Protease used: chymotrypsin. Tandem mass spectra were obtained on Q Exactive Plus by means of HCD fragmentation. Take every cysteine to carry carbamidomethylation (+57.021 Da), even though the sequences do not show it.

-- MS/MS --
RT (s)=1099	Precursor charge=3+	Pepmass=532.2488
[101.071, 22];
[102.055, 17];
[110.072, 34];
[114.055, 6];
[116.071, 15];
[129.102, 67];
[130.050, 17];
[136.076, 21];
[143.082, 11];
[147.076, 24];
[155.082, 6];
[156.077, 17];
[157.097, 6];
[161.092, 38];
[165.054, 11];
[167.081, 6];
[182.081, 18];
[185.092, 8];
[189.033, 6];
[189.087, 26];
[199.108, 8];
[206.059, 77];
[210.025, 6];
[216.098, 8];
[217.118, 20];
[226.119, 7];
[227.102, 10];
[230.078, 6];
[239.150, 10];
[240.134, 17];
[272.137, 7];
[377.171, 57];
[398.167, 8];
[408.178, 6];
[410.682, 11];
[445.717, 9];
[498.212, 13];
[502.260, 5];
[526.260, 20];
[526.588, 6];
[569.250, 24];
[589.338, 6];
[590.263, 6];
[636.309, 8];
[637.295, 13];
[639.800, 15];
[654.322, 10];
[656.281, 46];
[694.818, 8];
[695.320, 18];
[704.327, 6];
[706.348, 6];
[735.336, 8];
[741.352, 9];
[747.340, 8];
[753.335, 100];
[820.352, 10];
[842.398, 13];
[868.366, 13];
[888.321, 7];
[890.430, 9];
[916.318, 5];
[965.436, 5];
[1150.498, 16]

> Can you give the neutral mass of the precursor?
Computed: 1593.725 Da. Method: (m/z − 1.00728) × 3.

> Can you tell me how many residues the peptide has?
A total of 14 residues.

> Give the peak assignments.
{"y1": 182.081, "y3": 498.212, "y4": 569.250, "y5": 656.281, "y6": 753.335, "y6(2+)": 377.171, "y7": 868.366, "y10": 1150.498, "y11(2+)": 639.800, "y13(2+)": 747.340, "b2": 189.087, "b5": 502.260, "b8": 842.398, "y12-H2O(2+)": 694.818, "y12-NH3(2+)": 695.320, "a2": 161.092, "internal GP": 155.082, "internal PS-CO": 157.097, "internal PS-H2O": 167.081, "internal PS": 185.092, "internal SQ": 216.098, "internal PQ": 226.119, "internal GPQD": 398.167, "imm(Q)": 101.071, "imm(Y)": 136.076}

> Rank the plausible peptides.
1. TSQKGPQDPSACRY, probability 99%

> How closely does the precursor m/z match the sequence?
The error is +2.5 ppm, given a calculated m/z of 532.2475.

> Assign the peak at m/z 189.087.
It is b2 at m/z 189.087: the first 2 residues (TS), charge 1+.

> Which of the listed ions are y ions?
y1, y3, y4, y5, y6, y7, y10, y11 and y13.